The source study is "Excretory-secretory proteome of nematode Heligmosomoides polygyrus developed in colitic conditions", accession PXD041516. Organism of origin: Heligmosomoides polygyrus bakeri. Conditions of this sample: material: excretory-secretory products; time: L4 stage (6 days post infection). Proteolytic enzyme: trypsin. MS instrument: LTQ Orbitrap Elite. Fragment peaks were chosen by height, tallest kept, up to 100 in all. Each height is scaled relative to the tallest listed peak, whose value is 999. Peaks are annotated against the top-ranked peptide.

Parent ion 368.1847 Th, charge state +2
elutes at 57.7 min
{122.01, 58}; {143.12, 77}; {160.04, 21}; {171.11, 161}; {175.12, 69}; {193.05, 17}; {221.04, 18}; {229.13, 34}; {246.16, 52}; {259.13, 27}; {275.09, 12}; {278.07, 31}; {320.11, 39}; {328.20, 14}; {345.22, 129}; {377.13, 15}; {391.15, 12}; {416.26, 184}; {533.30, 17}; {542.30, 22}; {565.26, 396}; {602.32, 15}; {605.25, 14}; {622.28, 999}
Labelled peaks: 175.12: y1+ +R | 246.16: y2+ +A | 345.22: y3+ +V | 416.26: y4+ +A | 565.26: y5+ +C(+45.99) | 622.28: y6+ +G | 171.11: b2+ +LG | 320.11: b3+ +C(+45.99) | 391.15: b4+ +A | 229.13: y2-NH3+ | 328.20: y3-NH3+ | 605.25: y6-NH3+ | 143.12: a2+ | 221.04: int C(+45.99)A | 377.13: int GC(+45.99)AV
Top hit: LGC(+45.99)AVAR
Probability correct: 0.99
Mods: methylthio (MMTS) blocking on C3
Explained intensity: 91%
Bonds covered: 6 of 6
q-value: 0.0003
Observed mass: 734.355 Da